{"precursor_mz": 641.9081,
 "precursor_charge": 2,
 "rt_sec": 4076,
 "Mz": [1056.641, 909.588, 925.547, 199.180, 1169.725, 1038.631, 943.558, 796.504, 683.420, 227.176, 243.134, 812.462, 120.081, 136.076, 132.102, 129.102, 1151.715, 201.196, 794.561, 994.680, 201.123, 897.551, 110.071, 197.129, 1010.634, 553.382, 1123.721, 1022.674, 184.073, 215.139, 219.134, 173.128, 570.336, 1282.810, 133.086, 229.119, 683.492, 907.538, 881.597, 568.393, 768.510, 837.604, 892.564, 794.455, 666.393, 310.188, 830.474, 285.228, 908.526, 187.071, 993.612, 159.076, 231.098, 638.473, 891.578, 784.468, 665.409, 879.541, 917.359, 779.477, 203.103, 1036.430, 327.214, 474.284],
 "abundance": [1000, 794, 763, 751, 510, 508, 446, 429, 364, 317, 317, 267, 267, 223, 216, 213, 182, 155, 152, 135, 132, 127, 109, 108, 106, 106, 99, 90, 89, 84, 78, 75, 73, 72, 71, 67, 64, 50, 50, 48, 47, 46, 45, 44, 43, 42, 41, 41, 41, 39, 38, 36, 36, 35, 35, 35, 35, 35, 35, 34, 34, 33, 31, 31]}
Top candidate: ILLGRIKDLEL (confident, 99%)
Formula: C59H107N15O16 | Share of listed intensity explained: 64% | Cleavages seen: 8 of 10 | Organism: Homo sapiens | Neutral mass: 1281.802 Da
What each peak is:
132.102: y1
943.558: y8
1056.641: y9
1169.725: y10
227.176: b2
553.382: b5
794.561: b7
909.588: b8
1022.674: b9
1151.715: b10
243.134: y2-H2O
925.547: y8-H2O
1038.631: y9-H2O
891.578: b8-H2O
892.564: b8-NH3
199.180: a2
881.597: a8
994.680: a9
1123.721: a10
1282.810: precursor
201.123: int. DL-CO
229.119: int. DL
327.214: int. LGR

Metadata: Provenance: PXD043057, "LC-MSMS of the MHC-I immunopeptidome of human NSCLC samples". The analysed material came from Homo sapiens. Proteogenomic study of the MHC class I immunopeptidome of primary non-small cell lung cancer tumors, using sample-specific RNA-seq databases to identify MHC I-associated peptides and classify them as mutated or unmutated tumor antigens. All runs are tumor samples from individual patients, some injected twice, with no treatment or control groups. Recorded for this sample: material: lung tumor tissue; clinical group: non-small cell lung carcinoma; extract: MHC class I immunoprecipitation (W6/32), eluted peptides. No protease digestion was performed before the peptides were measured. The experiment used orbitrap as its mass spectrometer.